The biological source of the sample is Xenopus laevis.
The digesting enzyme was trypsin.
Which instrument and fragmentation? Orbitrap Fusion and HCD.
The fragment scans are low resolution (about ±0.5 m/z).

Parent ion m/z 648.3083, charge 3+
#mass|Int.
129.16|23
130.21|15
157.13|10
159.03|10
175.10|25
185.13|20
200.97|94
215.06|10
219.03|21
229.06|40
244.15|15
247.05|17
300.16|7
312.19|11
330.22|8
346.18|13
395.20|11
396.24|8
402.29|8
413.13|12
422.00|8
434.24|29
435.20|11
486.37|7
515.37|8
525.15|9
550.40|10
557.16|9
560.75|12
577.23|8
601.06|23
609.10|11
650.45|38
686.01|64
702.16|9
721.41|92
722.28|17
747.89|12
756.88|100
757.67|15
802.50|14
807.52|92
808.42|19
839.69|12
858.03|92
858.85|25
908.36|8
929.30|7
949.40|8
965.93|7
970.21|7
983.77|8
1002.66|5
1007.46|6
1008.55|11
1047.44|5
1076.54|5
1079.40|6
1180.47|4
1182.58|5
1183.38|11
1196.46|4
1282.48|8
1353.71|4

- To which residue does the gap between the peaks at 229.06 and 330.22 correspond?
  The separation is 101.16, consistent with threonine (T) at residue mass 101.05.

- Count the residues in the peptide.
  The peptide is 18 residues long.

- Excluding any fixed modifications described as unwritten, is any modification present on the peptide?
  The answer is no.

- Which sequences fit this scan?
  DLTTAAAVTQCYRDMGAR (99%)

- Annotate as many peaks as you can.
  y14^2+ 756.88 | a2 200.97 | y16^2+ 858.03 | y15^2+ 807.52 | y13^2+ 721.41 | y12^2+ 686.01 | b2 229.06 | y11^2+ 650.45 | y4 434.24 | y1 175.10 | y10^2+ 601.06 | y14-H2O^2+ 747.89 | b4-H2O 413.13 | y4 isotope 435.20 | b3-H2O 312.19 | y1-H2O 157.13 | y9^2+ 550.40 | b3 330.22 | y8^2+ 486.37 | y10-H2O 1182.58 | y12-NH3 1353.71

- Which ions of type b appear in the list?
  b2 and b3.

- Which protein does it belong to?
  60S ribosomal protein L18a (XELAEV_18021206mg, A0A974HR59), residues 120 to 137 (shared; other genes: 4).

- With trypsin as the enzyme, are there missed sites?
  1, namely after R13.

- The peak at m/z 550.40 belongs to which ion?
  The signal at m/z 550.40 corresponds to y9^2+, namely the last 9 residues (QCYRDMGAR), charge 2+.